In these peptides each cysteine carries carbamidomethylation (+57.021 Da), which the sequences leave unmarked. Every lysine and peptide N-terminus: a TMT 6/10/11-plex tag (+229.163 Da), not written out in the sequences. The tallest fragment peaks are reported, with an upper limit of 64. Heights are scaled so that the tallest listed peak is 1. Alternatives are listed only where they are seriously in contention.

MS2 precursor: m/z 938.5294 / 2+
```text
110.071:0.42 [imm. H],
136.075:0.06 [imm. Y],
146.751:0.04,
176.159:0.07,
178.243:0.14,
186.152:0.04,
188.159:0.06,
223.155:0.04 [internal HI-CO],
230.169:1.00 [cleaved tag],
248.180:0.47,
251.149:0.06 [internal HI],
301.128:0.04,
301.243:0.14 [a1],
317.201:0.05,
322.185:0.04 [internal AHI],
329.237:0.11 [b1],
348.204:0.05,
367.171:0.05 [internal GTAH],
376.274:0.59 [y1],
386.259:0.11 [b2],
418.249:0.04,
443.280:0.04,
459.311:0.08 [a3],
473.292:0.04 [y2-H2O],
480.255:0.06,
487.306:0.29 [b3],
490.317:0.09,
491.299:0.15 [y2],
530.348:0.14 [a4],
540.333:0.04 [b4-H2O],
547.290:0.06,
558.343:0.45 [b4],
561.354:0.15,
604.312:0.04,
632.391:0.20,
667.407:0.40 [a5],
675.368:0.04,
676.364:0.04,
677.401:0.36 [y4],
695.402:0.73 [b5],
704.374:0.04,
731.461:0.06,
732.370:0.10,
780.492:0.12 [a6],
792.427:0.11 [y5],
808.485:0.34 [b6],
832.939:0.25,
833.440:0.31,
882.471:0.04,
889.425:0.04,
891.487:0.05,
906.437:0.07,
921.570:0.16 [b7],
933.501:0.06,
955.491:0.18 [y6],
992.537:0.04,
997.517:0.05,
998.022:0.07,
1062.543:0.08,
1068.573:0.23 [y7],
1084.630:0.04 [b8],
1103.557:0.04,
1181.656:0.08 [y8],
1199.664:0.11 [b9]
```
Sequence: VGTAHIIYN(+0.98)SVDK (almost certain)
PTMs: deamidation on N9 | Molecular formula: C79[13C]8H140N18[15N]2O25 | Explained intensity: 69% | Backbone bonds with an ion: 11 of 12 | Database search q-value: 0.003 | Precursor neutral mass: 1875.044 Da | Order not fixed by the main ion series: S10-V11

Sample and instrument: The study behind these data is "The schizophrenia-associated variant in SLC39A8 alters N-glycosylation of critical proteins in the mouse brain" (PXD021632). Recorded for this sample: organism: Mus musculus; material: cerebral cortex; time: adult; extract: N-glycopeptides (HILIC and multi-lectin enrichment, PNGase F deglycosylated); fraction: 8. Cleaved with trypsin. MS instrument: Orbitrap Fusion Lumos | fragmentation: HCD.